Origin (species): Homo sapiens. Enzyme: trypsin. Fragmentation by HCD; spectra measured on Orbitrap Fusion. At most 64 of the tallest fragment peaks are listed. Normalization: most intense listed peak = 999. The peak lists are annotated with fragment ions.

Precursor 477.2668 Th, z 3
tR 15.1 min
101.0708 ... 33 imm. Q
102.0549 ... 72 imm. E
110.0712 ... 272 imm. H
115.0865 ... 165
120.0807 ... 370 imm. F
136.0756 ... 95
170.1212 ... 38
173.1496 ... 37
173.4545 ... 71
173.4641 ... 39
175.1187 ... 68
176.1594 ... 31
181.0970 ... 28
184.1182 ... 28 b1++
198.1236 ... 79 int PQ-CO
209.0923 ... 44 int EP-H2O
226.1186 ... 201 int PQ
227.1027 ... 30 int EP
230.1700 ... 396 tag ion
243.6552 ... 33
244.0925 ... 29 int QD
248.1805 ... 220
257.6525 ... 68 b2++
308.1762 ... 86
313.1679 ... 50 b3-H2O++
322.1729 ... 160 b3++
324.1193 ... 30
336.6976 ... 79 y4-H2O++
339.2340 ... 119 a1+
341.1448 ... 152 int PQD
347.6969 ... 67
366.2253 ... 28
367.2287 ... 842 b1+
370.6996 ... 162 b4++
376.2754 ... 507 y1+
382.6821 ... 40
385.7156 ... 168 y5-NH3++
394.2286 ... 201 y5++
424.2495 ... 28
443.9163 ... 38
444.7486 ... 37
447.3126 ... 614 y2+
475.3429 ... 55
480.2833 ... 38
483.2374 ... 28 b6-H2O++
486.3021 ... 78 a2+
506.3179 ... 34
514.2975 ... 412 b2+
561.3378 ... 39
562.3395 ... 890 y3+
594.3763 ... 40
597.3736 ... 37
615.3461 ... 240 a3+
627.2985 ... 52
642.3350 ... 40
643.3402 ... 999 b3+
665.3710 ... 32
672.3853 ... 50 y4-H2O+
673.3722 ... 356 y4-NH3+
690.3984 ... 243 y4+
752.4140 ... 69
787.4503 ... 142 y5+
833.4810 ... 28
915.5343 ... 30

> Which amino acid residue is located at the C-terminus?
Lysine, symbol K.

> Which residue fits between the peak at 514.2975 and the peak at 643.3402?
Observed difference: 129.0427. Matching residue: glutamate (E). Residue mass: 129.0426.

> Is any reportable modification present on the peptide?
Yes, the peptide has a TMT 6/10/11-plex tag on the N-terminus and a TMT 6/10/11-plex tag on K8.

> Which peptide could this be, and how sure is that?
* [+229.1629]-HFEPQDAK[+229.1629] [confident]

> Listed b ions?
b1, b2, b3 and b4.

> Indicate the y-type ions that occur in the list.
y1, y2, y3, y4 and y5.